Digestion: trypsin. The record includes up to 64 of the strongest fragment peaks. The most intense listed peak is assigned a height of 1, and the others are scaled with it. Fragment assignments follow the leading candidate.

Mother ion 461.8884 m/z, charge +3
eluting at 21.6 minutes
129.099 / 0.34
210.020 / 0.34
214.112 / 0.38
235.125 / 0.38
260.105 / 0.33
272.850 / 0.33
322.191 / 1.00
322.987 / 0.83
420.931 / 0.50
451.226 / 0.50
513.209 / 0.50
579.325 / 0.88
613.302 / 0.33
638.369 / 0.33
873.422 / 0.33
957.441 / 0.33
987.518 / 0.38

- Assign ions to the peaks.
  322.191 y2+; 451.226 y3+; 579.325 y4+; 613.302 y9++; 873.422 y6+

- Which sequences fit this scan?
  TGTHNMYKEFR
Probability: 99%
Other contenders: -